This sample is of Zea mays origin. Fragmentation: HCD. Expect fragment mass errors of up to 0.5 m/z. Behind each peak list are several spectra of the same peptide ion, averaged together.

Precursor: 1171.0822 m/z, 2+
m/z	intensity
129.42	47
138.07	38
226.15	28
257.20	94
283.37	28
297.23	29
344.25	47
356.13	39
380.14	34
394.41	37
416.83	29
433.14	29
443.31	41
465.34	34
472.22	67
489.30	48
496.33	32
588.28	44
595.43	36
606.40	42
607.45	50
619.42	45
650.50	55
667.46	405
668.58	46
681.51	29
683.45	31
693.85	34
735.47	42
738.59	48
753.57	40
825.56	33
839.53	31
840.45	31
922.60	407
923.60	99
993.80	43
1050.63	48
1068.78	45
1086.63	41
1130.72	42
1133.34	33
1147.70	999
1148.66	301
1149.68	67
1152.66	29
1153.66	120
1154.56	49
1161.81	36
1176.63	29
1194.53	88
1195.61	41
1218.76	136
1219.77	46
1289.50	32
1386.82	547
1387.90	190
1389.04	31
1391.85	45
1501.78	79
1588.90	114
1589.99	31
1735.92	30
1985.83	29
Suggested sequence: GAQVSYFSDPAAPGAPSAPPAQVR, probability 99%
Formula: C104H157N29O33
Calculated monoisotopic mass: 2340.1499 Da
Bonds covered: 14 of 23
What each peak is:
667.46	y6
738.59	y7
825.56	y8
922.60	y9
1050.63	y11
1147.70	y12
1218.76	y13
1386.82	y15
693.85	y15++
1501.78	y16
1588.90	y17
1735.92	y18
257.20	b3
356.13	b4
443.31	b5
606.40	b6
753.57	b7
840.45	b8
1194.53	b12
650.50	y6-NH3
1130.72	y12-NH3
588.28	b6-H2O
735.47	b7-H2O
1176.63	b12-H2O
668.58	y6 iso1
923.60	y9 iso1
1148.66	y12 iso1
1195.61	b12 iso1
1219.77	y13 iso1
1387.90	y15 iso1
1589.99	y17 iso1